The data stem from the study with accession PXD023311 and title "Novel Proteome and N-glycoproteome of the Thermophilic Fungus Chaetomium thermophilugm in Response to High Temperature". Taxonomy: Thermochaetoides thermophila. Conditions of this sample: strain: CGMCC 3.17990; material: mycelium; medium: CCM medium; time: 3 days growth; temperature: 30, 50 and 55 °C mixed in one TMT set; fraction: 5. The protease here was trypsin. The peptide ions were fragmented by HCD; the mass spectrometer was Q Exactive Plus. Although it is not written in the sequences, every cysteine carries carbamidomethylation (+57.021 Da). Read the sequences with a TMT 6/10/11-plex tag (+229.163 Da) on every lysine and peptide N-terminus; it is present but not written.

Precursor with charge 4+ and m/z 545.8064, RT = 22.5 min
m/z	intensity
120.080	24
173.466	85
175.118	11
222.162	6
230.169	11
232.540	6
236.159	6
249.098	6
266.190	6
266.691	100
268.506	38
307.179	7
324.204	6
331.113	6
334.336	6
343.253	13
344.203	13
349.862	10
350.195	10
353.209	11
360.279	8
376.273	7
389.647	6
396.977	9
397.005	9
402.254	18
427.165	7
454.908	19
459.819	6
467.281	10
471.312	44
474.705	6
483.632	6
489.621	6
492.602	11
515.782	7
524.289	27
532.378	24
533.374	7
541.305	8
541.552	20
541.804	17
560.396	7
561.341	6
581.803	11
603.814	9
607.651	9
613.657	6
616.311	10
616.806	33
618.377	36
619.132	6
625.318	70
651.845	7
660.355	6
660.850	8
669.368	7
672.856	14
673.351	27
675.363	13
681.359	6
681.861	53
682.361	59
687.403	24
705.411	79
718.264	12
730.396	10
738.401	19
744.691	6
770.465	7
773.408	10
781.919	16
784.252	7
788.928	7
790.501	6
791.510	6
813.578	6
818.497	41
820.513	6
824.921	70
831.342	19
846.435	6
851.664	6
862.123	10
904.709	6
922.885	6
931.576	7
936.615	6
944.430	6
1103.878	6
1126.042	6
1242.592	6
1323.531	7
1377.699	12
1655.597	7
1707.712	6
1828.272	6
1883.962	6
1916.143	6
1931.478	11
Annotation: 175.12 y1 +R, 532.38 y2 +K, 266.69 y2²⁺, 324.20 y3²⁺ +D, 402.25 y4²⁺ +R, 268.51 y4³⁺, 524.29 y6²⁺ +ED, 349.86 y6³⁺, 581.80 y7²⁺ +D, 625.32 y8²⁺ +S, 681.86 y9²⁺ +L, 454.91 y9³⁺, 738.40 y10²⁺ +I, 492.60 y10³⁺, 781.92 y11²⁺ +S, 343.25 b1 +I, 471.31 b2 +Q, 618.38 b3 +F, 705.41 b4 +S, 818.50 b5 +I, 931.58 b6 +L, 1377.70 b10, 824.92 b12²⁺ +RD, 669.37 b13³⁺ +K, 616.31 y8-H2O²⁺, 616.81 y8-NH3²⁺, 672.86 y9-H2O²⁺, 673.35 y9-NH3²⁺, 773.41 y11-NH3²⁺, 687.40 b4-H2O, 790.50 a5, 541.31 prec-H2O⁴⁺, 541.55 prec-NH3⁴⁺, 120.08 imm F, 230.17 whole tag, 350.20 y6³⁺ isotope, 541.80 prec-NH3⁴⁺ isotope, 682.36 y9²⁺ isotope, 791.51 a5 isotope
First choice: IQFSILSDEDRDKR
Estimated probability: 0.99
Alternatives: -
Modifications: only the fixed ones
Elemental formula: C89[13C]8H160N24[15N]2O30
Intensity explained: 66%
Cleavages seen: 12 of 13
Source protein: adenosine deaminase (CTHT_0041000, G0SA49)
Precursor neutral mass: 2179.196 Da
Residues whose order the peaks leave open: E9-D10